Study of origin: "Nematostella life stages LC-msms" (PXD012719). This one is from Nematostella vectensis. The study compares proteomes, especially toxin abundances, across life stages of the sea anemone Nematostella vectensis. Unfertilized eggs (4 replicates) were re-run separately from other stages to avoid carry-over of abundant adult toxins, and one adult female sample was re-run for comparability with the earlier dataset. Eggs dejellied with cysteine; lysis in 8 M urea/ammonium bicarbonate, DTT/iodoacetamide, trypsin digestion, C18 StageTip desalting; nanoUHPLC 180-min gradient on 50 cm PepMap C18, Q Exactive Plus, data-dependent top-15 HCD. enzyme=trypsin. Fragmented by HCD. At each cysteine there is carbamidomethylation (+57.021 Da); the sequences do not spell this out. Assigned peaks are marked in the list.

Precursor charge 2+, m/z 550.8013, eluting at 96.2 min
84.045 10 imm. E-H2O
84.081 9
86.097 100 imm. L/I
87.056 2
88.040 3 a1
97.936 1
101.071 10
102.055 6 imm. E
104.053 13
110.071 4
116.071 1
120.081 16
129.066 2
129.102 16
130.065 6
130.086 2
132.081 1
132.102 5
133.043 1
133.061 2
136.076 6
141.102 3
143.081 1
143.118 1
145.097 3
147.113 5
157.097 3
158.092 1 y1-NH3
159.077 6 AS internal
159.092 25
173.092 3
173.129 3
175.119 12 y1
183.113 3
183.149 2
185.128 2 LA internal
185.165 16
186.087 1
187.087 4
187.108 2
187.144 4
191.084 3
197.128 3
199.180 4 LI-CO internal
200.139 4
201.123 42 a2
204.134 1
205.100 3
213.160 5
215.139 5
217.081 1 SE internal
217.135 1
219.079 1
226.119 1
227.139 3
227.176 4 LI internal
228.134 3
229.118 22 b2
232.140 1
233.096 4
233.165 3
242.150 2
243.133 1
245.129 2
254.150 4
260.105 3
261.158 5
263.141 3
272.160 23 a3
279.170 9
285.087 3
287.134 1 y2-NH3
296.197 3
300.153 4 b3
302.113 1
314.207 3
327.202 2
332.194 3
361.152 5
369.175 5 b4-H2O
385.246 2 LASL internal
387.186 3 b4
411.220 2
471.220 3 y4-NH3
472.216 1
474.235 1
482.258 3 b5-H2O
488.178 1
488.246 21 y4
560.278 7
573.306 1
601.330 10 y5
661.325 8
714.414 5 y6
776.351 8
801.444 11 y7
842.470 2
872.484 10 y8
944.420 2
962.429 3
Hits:
1. DLASLIPSER, probability 99%
PTMs: none
Intensity explained: 51%
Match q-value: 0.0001
Source protein: 26S proteasome non-ATPase regulatory subunit 5 (NEMVEDRAFT_v1g246485, A7SP09)
Order not shown by the fragments: D1-L2, P7-E9
Probable co-eluting peptide: LVTMQIWDTAGQER/3 at m/z 549.94, with b2 213.160, b3 314.207, y5 560.278, b5 573.306, y6 661.325, y7 776.351, y8 962.429